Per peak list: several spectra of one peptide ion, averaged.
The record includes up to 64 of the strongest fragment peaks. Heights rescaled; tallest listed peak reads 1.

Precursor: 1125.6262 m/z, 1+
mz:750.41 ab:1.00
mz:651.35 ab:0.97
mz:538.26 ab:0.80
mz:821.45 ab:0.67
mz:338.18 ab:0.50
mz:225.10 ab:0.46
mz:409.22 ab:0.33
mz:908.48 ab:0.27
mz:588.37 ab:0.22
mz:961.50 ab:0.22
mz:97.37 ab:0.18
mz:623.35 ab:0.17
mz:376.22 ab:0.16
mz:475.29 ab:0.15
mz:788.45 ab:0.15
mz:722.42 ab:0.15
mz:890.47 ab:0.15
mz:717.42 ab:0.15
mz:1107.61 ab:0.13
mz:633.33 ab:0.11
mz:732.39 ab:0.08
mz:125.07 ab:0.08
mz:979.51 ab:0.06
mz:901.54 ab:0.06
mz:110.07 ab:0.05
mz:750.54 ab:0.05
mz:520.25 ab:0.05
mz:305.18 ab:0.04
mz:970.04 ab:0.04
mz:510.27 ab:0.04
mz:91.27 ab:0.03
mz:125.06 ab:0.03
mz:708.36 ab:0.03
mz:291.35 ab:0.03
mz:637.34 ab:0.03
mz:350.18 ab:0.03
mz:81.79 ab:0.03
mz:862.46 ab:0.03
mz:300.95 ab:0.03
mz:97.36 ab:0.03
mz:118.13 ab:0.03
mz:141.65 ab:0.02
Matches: {"SHLAELVASAK": "high, 99%"}
Modifications: none; Formula: C49H84N14O16; Cleavages seen: 9 of 10; From protein: Phenylalanine--tRNA ligase alpha subunit (pheS, P08312); Location: 2-12; Protein's organism: Escherichia coli
Marked peaks: 305.18 y3, 376.22 y4, 475.29 y5, 588.37 y6, 717.42 y7, 788.45 y8, 901.54 y9, 225.10 b2, 338.18 b3, 409.22 b4, 538.26 b5, 651.35 b6, 750.41 b7, 821.45 b8, 908.48 b9, 979.51 b10, 520.25 b5-H2O, 633.33 b6-H2O, 732.39 b7-H2O, 890.47 b9-H2O, 961.50 b10-H2O, 510.27 a5, 623.35 a6, 722.42 a7, 1107.61 p-H2O, 110.07 immonium H

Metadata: Sample organism: Escherichia coli. Fragmentation: HCD.